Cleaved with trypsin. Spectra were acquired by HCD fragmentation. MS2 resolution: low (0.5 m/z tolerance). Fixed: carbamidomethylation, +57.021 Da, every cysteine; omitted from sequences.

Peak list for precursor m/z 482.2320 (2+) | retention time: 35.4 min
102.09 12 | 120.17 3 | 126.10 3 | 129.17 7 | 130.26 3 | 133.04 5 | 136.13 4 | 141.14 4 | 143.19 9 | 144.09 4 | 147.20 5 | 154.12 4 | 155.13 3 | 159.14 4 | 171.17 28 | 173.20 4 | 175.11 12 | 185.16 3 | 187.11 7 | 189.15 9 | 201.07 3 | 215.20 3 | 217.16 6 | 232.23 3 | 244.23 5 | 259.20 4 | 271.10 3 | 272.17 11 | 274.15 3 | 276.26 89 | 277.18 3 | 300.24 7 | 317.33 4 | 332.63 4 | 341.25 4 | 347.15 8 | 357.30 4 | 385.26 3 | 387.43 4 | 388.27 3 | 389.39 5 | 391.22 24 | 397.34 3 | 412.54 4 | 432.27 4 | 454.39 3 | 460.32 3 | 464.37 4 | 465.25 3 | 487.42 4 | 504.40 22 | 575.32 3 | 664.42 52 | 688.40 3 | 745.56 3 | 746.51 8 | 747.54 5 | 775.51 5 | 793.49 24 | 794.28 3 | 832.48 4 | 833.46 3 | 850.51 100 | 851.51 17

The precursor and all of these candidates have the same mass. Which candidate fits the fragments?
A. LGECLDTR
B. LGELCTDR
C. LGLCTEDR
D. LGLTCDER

Option A, LGECLDTR. Matched b and y fragment ions: 13 for A, 10 for B, 5 for C and 6 for D.

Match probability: 0.99
Fragment annotation:
y_7 850.51
y_2 276.26
y_5 664.42
b_2 171.17
y_6 793.49
y_3 391.22
y_4 504.40
y_7 iso1 851.51
y_1 175.11
a_3 272.17
a_2 143.19
b_3 300.24
y_6-H2O 775.51
y_4-NH3 487.42
y_7-H2O 832.48
a_4 432.27
y_2-NH3 259.20
b_4 460.32
b_6 688.40